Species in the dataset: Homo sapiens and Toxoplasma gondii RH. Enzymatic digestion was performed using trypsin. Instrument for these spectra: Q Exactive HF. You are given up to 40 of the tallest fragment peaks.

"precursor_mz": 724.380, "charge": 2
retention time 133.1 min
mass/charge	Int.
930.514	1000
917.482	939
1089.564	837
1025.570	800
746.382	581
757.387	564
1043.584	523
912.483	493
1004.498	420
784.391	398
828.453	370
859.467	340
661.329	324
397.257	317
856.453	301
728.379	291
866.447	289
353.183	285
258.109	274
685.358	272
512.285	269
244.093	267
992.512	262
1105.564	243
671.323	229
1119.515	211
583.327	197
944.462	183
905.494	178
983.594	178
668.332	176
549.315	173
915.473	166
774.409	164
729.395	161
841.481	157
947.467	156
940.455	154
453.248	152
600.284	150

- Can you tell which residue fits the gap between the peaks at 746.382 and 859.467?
  Difference 113.085, in line with leucine or isoleucine (L/I) (residue mass 113.084).

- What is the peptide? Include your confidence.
  ADAFIALYAN(deam)HLK [good]

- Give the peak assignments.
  {"258.109": "b3", "397.257": "y3", "512.285": "y4", "583.327": "y5", "746.382": "y6", "859.467": "y7", "930.514": "y8", "1043.584": "y9"}

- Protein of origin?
  Ribosomal protein RPS19 (TGVEG_212290, A0A125YMR9, Toxoplasma gondii), residues 177 to 189; it is shared, with other genes numbering 1.

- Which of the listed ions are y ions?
  y3, y4, y5, y6, y7, y8 and y9.

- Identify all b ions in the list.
  b3.